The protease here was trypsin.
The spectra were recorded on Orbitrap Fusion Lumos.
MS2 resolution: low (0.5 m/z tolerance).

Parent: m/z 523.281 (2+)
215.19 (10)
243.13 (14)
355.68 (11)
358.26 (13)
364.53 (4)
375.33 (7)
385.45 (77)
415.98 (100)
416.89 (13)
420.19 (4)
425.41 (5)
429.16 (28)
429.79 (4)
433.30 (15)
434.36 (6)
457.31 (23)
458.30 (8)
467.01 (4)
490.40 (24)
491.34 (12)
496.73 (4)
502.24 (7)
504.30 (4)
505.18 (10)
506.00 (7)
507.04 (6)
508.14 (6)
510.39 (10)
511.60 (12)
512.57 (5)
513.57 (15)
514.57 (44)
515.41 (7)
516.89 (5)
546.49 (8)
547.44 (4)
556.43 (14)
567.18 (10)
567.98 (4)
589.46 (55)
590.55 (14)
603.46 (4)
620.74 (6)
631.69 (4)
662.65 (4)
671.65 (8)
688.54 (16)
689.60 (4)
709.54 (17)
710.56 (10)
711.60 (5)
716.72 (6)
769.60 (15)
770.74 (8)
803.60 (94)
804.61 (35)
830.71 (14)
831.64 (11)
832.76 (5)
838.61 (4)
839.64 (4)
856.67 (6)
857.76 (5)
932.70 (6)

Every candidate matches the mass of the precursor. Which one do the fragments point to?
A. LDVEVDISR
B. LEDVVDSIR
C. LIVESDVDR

Choose B, LEDVVDSIR. Matched b and y ion counts: 8 for A, 12 for B and 3 for C.

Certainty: very strong
Matched peaks:
- 215.19: a2
- 243.13: b2
- 358.26: b3
- 375.33: y3
- 457.31: b4
- 458.30: b4 iso1
- 490.40: y4
- 514.57: precursor-H2O++
- 556.43: b5
- 589.46: y5
- 590.55: y5 iso1
- 688.54: y6
- 689.60: y6 iso1
- 803.60: y7
- 804.61: y7 iso1
- 932.70: y8